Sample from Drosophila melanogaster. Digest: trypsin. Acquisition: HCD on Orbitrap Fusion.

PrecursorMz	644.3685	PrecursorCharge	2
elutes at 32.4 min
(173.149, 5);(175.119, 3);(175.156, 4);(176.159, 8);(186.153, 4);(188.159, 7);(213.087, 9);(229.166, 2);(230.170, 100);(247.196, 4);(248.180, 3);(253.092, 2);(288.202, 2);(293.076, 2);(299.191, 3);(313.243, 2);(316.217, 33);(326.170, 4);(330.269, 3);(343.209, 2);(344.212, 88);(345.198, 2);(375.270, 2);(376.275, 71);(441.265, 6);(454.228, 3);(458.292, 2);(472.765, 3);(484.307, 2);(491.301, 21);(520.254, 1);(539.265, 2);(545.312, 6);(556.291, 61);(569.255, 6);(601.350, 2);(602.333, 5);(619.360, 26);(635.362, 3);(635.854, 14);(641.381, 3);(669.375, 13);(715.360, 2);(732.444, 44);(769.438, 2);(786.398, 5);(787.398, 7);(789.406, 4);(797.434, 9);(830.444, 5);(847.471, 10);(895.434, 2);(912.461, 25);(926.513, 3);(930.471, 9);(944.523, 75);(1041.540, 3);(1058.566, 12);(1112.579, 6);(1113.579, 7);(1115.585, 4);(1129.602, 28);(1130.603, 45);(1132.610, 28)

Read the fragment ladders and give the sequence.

The precursor is at m/z 644.3685, its charge is 2+, and its neutral mass is 1286.722 Da.

y ions, from the C-terminus, starting at water plus a proton (19.018):
y1 376.275: +357.257 = K(+229.16)
y2 491.301: +115.026 = D
y3 619.360: +128.059 = Q
y4 732.444: +113.084 = L/I
y5 847.471: +115.027 = D
y6 944.523: +97.052 = P
Gap from the last y ion to MH+: 343.21 = N with the terminal +229.16

The b ions, taken from the N-terminus, build up from a proton (1.007):
b1 344.212: +343.205 = N with the terminal +229.16
b2 441.265: +97.053 = P
b3 556.291: +115.026 = D
b4 669.375: +113.084 = L/I
b5 797.434: +128.059 = Q
b6 912.461: +115.027 = D
Subtract the last b ion from the whole peptide (MH+, less water): 357.26 = K(+229.16)

Result: (tmt)-NPDIQDK(tmt), 1286.724 Da (calculated). Note that the steps do not separate L from I.

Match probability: 0.99
Labelled peaks:
ion	m/z
y1	376.275
y2	491.301
y3	619.360
y4	732.444
y5	847.471
y6	944.523
y6^2	472.765
b1	344.212
b2	441.265
b3	556.291
b4	669.375
b5	797.434
b6	912.461
y3-18	601.350
y3-17	602.333
y5-17	830.444
y6-18	926.513
b3-17	539.265
b6-17	895.434
a1	316.217
a4	641.381
a5	769.438
p-18^2	635.362
p-17^2	635.854
internal-PD	213.087
internal-PDI	326.170
internal-PDIQ	454.228
internal-PDIQD	569.255
cleaved tag	230.170